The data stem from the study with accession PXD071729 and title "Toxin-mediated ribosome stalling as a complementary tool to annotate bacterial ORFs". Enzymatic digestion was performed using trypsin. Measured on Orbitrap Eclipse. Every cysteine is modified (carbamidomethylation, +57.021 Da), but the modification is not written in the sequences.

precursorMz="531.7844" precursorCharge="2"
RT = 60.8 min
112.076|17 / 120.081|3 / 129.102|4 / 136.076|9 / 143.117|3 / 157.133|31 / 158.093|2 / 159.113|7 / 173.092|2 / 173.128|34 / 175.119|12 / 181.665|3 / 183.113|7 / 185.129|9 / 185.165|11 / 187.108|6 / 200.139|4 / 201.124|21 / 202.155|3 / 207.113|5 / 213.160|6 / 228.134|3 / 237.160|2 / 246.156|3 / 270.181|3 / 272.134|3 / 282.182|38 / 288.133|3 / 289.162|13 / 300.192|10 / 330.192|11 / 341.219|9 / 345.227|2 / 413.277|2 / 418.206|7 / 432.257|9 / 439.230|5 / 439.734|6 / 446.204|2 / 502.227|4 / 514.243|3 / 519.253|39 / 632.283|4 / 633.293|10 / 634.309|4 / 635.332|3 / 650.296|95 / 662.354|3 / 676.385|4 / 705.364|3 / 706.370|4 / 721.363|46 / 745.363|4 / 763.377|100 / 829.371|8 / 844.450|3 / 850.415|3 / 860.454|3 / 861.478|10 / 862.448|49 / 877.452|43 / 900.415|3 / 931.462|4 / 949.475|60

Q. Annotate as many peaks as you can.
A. y1 +R (175.119); y2 +N (289.162); y3 +E (418.206); y4 +T (519.253); y5 +M (650.296); y6 +L (763.377); y7 +V (862.448); y8 +S (949.475); b2 +IS (201.124); b3 +V (300.192); b4 +L (413.277); y1-NH3 (158.093); y2-NH3 (272.134); y4-NH3 (502.227); y5-H2O (632.283); y6-H2O (745.363); y8-H2O (931.462); b2-H2O (183.113); b3-H2O (282.182); a2 (173.128); int SV-CO (159.113); int VL-CO (185.165); int SV (187.108); int VL (213.160)

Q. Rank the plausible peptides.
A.
1. ISVLMTENR, very strong, 99%

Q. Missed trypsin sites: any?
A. It has none.

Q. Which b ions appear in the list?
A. b2, b3 and b4.

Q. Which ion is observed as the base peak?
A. m/z 763.377 represents y6, namely the last 6 residues (LMTENR), charge 1+.